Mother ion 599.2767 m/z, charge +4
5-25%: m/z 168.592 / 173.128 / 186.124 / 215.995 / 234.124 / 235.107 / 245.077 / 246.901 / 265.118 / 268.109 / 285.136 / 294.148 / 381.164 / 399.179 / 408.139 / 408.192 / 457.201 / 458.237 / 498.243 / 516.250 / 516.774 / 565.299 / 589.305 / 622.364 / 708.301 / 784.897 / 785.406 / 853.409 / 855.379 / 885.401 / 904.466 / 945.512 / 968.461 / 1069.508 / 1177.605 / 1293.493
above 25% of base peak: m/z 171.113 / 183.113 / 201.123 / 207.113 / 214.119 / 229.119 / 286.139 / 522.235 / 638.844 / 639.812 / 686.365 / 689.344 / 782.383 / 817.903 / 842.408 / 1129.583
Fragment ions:
| m/z | ion |
|---|---|
| 294.148 | y2 |
| 408.192 | y3 |
| 522.235 | y4 |
| 708.301 | y5 |
| 855.379 | y6 |
| 968.461 | y7 |
| 1069.508 | y8 |
| 458.237 | y4-64 |
| 904.466 | y7-64 |
Proposed peptide: GAVNFHGGGYNNHTLFWNNM(ox)K
Conf.: fairly confident, 90%
Other contenders: none in contention
Mods: oxidation on M20; Formula: C107H148N32O30S; Calculated mass: 2393.0760 Da; Backbone bonds with an ion: 7 of 20; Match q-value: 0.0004; Protein match: Superoxide dismutase (sodA, A0A060HP82); Position in protein: 80-100; Taxon: Nitrososphaera viennensis

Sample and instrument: This sample is of Nitrososphaera viennensis EN76 origin. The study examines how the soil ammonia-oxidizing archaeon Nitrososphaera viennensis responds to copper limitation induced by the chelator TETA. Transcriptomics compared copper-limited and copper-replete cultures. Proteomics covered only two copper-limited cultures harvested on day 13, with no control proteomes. Sample conditions: strain: EN76; material: cells; treatment: copper limitation (TETA chelator); time: 13 days; extract: TRIzol protein extract. The digesting enzyme was trypsin. Measured on Q Exactive Plus. Fragment peaks have been charge-reduced to 1+ wherever their charge could be determined.